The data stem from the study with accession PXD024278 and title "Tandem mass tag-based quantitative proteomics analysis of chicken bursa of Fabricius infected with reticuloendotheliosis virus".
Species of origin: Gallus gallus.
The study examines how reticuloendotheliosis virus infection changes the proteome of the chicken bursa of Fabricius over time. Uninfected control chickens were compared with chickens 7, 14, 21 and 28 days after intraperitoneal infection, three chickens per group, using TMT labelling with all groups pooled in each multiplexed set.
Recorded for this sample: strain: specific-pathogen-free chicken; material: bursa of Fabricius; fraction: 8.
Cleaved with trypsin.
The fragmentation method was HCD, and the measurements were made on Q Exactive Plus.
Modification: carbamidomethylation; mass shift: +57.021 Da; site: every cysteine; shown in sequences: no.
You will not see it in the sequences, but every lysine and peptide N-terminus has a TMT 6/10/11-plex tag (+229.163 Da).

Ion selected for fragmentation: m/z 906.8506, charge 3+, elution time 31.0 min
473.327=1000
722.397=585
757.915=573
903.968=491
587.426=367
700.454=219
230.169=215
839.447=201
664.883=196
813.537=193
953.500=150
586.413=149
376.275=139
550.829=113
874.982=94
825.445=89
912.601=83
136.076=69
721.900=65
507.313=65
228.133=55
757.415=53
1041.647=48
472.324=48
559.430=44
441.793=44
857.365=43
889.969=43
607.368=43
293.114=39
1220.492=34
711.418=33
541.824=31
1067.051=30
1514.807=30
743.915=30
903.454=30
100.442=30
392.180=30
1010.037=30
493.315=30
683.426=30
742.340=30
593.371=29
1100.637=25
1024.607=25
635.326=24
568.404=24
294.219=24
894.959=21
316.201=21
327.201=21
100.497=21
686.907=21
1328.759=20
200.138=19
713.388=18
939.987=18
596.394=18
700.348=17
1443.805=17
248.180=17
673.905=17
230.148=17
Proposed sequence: KPPTMSIDDAYEVLNLPK 99%
PTMs: only the fixed ones; Elemental formula: C115[13C]12H207N24[15N]3O35S; Error: +0.6 ppm; Intensity explained: 84%; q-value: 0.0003; Source protein: DnaJ heat shock protein family (Hsp40) member C13 (DNAJC13, A0A8V0ZEQ5); Residues: 1310-1327; Species: Gallus gallus
Peak labels:
473.327=1000 (y2+)
722.397=585 (b9++)
757.915=573 (b10++)
903.968=491 (b12++)
587.426=367 (b1+)
700.454=219 (y4+)
230.169=215 (whole tag)
839.447=201 (b11++)
664.883=196 (b8++)
813.537=193 (y5+)
953.500=150 (b13++)
586.413=149 (y3+)
376.275=139 (y1+)
550.829=113 (b6++)
874.982=94 (?)
825.445=89 (?)
912.601=83 (y6+)
136.076=69 (imm Y)
721.900=65 (?)
507.313=65 (b5++)
228.133=55 (int. LN)
757.415=53 (?)
1041.647=48 (y7+)
472.324=48 (?)
559.430=44 (a1+)
441.793=44 (b4++)
857.365=43 (?)
889.969=43 (?)
607.368=43 (b7++)
293.114=39 (int. YE)
1220.492=34 (?)
711.418=33 (?)
541.824=31 (b6-H2O++)
1067.051=30 (?)
1514.807=30 (?)
743.915=30 (?)
903.454=30 (?)
100.442=30 (?)
392.180=30 (int. YEV)
1010.037=30 (b14++)
493.315=30 (?)
683.426=30 (y4-NH3+)
742.340=30 (?)
593.371=29 (?)
1100.637=25 (?)
1024.607=25 (?)
635.326=24 (?)
568.404=24 (y3-H2O+)
294.219=24 (b1++)
894.959=21 (b12-H2O++)
316.201=21 (?)
327.201=21 (int. VLN)
100.497=21 (?)
686.907=21 (?)
1328.759=20 (b8+)
200.138=19 (int. LN-CO)
713.388=18 (b9-H2O++)
939.987=18 (?)
596.394=18 (?)
700.348=17 (?)
1443.805=17 (?)
248.180=17 (?)
673.905=17 (?)
230.148=17 (?)